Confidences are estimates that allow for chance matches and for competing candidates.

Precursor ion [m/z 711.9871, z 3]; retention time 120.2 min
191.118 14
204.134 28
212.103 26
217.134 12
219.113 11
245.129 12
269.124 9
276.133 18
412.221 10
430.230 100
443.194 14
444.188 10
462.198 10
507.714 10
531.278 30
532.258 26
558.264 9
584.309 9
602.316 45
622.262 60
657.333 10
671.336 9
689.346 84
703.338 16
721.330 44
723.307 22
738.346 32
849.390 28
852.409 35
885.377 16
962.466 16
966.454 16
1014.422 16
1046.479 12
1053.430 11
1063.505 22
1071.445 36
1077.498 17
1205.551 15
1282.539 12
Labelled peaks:
- y2, 204.134
- y4, 430.230
- y5, 531.278
- y6, 602.316
- y7, 689.346
- y8, 852.409
- y9, 966.454
- y10, 1063.505
- y10^2, 532.258
- b2, 245.129
- b6, 738.346
- b7, 885.377
- b8, 1014.422
- b9, 1071.445
- b11, 1282.539
- y4-H2O, 412.221
- y6-H2O, 584.309
- y7-H2O, 671.336
- y10-NH3, 1046.479
- b9-H2O, 1053.430
- a2, 217.134
- PN internal, 212.103
- GPN internal, 269.124
- PNYS internal, 462.198
Candidate: FPYTTQM[Oxidation]EGPNYSATPEGK
Estimated confidence: 98%
Modified residues: oxidation on M7 | Error: +1.6 ppm | Matched intensity: 66% | Bond coverage: 12 of 18 | Neutral mass: 2132.939 Da | Residues whose order the peaks leave open: F1-P2, Y3-Q6, P16-E17, G18-K19

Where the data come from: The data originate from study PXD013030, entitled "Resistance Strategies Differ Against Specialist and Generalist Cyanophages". Recorded for this sample: organism: Synechococcus; treatment: cyanophage infection. Proteins were subjected to digestion with trypsin. Measured on Q Exactive (HCD).